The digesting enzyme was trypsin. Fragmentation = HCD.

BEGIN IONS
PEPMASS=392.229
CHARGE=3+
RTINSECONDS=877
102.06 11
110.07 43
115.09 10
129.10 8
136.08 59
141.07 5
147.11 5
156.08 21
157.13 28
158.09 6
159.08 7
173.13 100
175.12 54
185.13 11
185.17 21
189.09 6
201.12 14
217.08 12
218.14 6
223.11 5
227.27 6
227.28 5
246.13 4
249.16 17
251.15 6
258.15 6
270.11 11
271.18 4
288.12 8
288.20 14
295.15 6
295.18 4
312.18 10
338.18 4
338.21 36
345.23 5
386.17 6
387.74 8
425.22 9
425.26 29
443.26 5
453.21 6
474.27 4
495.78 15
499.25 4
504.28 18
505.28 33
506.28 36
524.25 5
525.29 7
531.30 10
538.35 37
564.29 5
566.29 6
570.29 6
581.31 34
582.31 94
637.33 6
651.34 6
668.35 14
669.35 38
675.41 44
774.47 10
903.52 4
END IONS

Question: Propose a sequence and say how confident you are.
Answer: IASEVHLIHR
Est. probability: 99%
Could also be: nothing close

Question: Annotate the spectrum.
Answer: 102.06 imm(E) | 110.07 imm(H) | 157.13 a2 | 158.09 y1-NH3 | 175.12 y1 | 185.13 b2 | 270.11 internal ASE-H2O | 288.12 internal ASE | 295.15 y2-NH3 | 312.18 y2 | 338.21 y5²⁺ | 387.74 y6²⁺ | 425.26 y3 | 443.26 y7-H2O²⁺ | 453.21 internal SEVH | 495.78 y8²⁺ | 531.30 y9²⁺ | 538.35 y4 | 637.33 b6 | 675.41 y5 | 774.47 y6 | 903.52 y7

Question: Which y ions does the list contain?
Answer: y1, y2, y3, y4, y5, y6, y7, y8 and y9.

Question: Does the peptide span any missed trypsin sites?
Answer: Zero.

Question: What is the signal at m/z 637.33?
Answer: The m/z 637.33 peak is b6, meaning the first 6 residues (IASEVH), charge 1+.